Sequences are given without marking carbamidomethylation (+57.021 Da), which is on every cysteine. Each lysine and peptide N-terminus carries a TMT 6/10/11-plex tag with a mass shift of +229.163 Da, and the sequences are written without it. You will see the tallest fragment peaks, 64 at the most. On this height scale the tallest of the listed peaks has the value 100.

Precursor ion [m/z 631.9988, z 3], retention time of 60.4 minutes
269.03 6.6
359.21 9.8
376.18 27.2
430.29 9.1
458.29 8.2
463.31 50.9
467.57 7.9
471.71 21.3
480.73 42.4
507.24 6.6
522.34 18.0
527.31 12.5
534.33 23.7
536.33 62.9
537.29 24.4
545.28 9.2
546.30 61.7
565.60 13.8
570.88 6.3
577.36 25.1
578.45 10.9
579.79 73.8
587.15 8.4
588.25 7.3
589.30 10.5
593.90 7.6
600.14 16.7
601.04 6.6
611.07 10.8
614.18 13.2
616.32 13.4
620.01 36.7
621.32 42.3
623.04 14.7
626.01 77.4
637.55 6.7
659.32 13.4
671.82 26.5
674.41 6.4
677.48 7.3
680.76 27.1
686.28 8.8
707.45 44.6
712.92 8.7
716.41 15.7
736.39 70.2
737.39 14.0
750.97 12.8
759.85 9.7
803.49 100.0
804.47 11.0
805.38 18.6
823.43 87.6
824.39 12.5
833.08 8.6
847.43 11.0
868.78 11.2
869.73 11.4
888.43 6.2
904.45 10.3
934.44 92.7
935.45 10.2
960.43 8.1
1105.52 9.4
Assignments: y1 +K 376.18, y2 +S 463.31, y3 +A 534.33, y4 +S 621.32, y5 +D 736.39, y6 +S 823.43, y7 +H 960.43, y7^2 480.73, y8^2 +M 546.30, y9^2 +E 611.07, y10^2 +P 659.32, b2 +SI 430.29, b3 +F 577.36, b4 +P 674.41, b5 +E 803.49, b6 +M 934.44, b7^2 +H 536.33, b8^2 +S 579.79, b9^2 +D 637.55, b10^2 +S 680.76, b11^2 +A 716.41, b12^2 +S 759.85, y1-17 359.21, y6-18 805.38, b8-18^2 570.88, b10-18^2 671.82, b11-18^2 707.45, b12-18^2 750.97, prec-18^3 626.01, b3 isotope 578.45, y5 isotope 737.39, b5 isotope 804.47, y6 isotope 824.39, b6 isotope 935.45
Peptide candidates:
  SIFPEMHSDSASK, probability 99%
Precursor error: +2.0 ppm; Bonds covered: 11 of 12; Observed mass: 1892.975 Da

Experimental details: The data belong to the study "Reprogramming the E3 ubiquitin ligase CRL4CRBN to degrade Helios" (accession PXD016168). Sample: Homo sapiens. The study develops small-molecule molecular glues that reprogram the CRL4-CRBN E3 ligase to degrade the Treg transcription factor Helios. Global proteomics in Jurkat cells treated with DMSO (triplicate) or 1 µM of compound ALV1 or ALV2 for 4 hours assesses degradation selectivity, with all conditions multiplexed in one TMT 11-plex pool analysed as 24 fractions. Conditions of this sample: run type: fraction series; strain: Jurkat; material: cells; health: T-cell acute lymphoblastic leukemia cell line; time: 4 hours; tmt channels: vehicle (DMSO) x3, ALV1 1 µM, ALV2 1 µM; fraction: 3. Proteins were subjected to digestion with trypsin. Recorded with CID fragmentation (instrument: Orbitrap Fusion Lumos). Low-resolution MS/MS; allow 0.5 m/z on fragment masses.